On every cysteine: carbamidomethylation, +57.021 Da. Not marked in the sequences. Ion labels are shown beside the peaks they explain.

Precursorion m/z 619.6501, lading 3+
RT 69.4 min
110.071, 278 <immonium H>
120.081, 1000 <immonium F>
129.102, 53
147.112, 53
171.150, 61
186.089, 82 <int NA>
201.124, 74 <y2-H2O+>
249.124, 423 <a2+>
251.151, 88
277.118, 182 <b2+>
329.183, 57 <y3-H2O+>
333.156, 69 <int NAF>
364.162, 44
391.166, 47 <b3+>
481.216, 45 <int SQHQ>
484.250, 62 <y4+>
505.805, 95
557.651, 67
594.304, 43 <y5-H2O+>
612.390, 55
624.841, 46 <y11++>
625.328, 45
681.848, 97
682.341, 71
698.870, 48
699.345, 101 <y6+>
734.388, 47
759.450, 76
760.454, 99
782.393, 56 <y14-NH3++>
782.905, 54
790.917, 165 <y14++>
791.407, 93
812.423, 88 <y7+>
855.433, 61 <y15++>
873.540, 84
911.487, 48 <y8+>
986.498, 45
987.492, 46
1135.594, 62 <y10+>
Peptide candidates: {"FENAFLSHVISQHQSL": "99%"}
Modifications: none; Calculated mass: 1855.9217 Da; Mass error: +3.6 ppm; Bonds covered: 9 of 15; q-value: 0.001; From protein: ATP synthase F(1) complex subunit alpha, mitochondrial (Atp5f1a, Q03265); Termini: one end was not made by the enzyme

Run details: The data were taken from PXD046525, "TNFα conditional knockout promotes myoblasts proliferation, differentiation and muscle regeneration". The sample was taken from Mus musculus. The study asks how loss of TNFα in muscle affects myoblast differentiation and which proteins in the TNFα pathway change. Primary myoblasts from floxed control and TNFα conditional knockout mice were differentiated for 2 days, and their nuclear and cytoplasmic proteins were profiled separately. Experimental condition: material: primary myoblasts; genotype: floxed control (Tnf flox); time: 2 days differentiation; extract: nuclear protein fraction. Digested with trypsin. Acquisition details: instrument Orbitrap Exploris 480, fragmentation HCD.